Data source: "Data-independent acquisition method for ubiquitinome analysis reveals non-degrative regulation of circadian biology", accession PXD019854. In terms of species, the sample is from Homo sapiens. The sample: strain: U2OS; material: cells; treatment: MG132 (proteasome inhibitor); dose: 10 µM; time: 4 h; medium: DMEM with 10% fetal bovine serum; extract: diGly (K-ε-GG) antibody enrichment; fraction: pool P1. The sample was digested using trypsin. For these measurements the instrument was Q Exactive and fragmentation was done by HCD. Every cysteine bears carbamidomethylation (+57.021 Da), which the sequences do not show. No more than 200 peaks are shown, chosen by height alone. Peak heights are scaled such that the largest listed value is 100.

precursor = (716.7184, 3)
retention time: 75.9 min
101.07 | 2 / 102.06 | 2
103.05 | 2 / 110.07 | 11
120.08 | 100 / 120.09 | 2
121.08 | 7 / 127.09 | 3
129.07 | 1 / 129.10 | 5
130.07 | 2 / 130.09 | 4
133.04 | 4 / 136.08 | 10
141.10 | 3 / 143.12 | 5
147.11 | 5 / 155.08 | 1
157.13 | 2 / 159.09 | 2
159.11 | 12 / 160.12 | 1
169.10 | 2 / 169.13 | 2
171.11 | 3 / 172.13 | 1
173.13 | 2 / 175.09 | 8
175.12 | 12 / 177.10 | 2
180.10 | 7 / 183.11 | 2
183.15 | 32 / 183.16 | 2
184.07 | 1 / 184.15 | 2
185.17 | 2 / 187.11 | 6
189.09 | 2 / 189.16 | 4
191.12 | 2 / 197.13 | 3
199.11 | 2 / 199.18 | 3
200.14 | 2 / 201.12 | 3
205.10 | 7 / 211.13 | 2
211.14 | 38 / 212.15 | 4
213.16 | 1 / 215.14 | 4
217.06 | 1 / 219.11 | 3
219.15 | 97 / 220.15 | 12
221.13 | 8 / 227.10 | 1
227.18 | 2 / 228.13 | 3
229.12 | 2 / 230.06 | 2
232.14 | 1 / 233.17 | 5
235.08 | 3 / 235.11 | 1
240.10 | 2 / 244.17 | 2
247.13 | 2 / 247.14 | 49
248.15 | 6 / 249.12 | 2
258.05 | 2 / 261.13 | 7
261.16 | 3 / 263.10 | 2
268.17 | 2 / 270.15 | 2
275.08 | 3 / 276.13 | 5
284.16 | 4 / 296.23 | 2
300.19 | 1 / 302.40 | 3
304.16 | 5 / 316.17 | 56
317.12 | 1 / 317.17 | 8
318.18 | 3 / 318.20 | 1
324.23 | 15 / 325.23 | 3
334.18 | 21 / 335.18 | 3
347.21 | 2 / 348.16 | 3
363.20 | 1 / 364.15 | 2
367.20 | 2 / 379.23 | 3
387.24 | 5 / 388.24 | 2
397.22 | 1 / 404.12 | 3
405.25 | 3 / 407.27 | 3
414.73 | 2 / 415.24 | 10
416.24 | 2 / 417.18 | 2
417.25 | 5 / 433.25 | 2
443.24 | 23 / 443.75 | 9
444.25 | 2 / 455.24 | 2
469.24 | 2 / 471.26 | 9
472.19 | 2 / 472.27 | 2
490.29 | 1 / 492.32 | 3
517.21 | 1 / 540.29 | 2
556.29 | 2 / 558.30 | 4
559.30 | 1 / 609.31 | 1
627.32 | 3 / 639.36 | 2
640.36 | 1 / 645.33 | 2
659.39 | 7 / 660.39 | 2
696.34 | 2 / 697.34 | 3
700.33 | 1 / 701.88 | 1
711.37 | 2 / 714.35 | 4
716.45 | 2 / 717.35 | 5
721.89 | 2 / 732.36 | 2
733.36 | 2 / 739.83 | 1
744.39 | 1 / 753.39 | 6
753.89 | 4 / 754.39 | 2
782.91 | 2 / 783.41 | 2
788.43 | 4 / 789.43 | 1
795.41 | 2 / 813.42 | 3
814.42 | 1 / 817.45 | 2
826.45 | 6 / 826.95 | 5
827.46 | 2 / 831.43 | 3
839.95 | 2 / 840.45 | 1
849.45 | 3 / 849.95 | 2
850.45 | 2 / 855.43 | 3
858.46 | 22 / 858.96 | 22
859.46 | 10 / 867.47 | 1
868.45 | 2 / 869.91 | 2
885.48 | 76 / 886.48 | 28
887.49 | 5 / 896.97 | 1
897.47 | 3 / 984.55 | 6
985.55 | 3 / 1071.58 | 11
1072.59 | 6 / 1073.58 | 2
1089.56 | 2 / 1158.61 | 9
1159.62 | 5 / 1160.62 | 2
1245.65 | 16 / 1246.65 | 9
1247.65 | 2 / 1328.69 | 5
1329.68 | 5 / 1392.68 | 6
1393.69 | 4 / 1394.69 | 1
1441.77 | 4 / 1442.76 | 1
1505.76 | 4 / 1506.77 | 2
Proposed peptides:
- FVSVPIIM(+15.99)SSSVPEK(+114.04)IER - 99%
Precursor error: +1.7 ppm; Share of listed intensity explained: 76%; Bonds covered: 15 of 17; Protein: NEDD4-binding protein 2 (N4BP2, Q86UW6); Protein's organism: Homo sapiens; Measured neutral mass: 2147.133 Da
Fragment ions: 102.06 E immonium; 120.08 F immonium; 121.08 F immonium isotope; 159.11 int VS-CO; 160.12 int VS-CO isotope; 169.10 int VS-H2O; 169.13 int VP-CO; 175.12 y1; 183.15 int PI-CO; 184.15 int PI-CO isotope; 187.11 int VS; 197.13 int VP; 199.11 int PE-CO; 199.18 int II-CO; 211.14 int PI; 212.15 int PI isotope; 217.06 int M(+15.99)S-H2O; 219.15 a2; 220.15 a2 isotope; 227.10 int PE; 227.18 int II; 235.08 int M(+15.99)S; 247.14 b2; 248.15 b2 isotope; 261.13 int IM(+15.99); 284.16 int SVP; 304.16 y2; 316.17 b3-H2O; 317.17 b3-H2O isotope; 324.23 int PII; 325.23 int PII isotope; 334.18 b3; 335.18 b3 isotope; 348.16 int IM(+15.99)S; 405.25 a4; 415.24 b4-H2O; 416.24 b4-H2O isotope; 417.25 y3; 433.25 b4; 443.24 y6 2+; 443.75 y6 2+ isotope; 444.25 y6 2+ 2nd isotope; 469.24 int PEK(+114.04); 471.26 int PIIM(+15.99); 472.27 int PIIM(+15.99) isotope; 558.30 int PIIM(+15.99)S; 559.30 int PIIM(+15.99)S isotope; 645.33 int PIIM(+15.99)SS; 659.39 y4; 660.39 y4 isotope; 711.37 int PEK(+114.04)IE; 753.39 y12 2+; 753.89 y12 2+ isotope; 754.39 y12 2+ 2nd isotope; 788.43 y5; 789.43 y5 isotope; 826.45 y14-CH4SO 2+; 826.95 y14-CH4SO 2+ isotope; 827.46 y14-CH4SO 2+ 2nd isotope; 849.45 y14-H2O 2+; 849.95 y14-H2O 2+ isotope; 850.45 y14-H2O 2+ 2nd isotope; 858.46 y14 2+; 858.96 y14 2+ isotope; 859.46 y14 2+ 2nd isotope; 867.47 y6-H2O; 868.45 y6-NH3; 885.48 y6; 886.48 y6 isotope; 887.49 y6 2nd isotope; 984.55 y7; 985.55 y7 isotope; 1071.58 y8; 1072.59 y8 isotope; 1073.58 y8 2nd isotope; 1158.61 y9; 1159.62 y9 isotope; 1160.62 y9 2nd isotope; 1245.65 y10; 1246.65 y10 isotope; 1247.65 y10 2nd isotope; 1328.69 y11-CH4SO; 1329.68 y11-CH4SO isotope; 1392.68 y11; 1393.69 y11 isotope; 1394.69 y11 2nd isotope; 1441.77 y12-CH4SO; 1505.76 y12; 1506.77 y12 isotope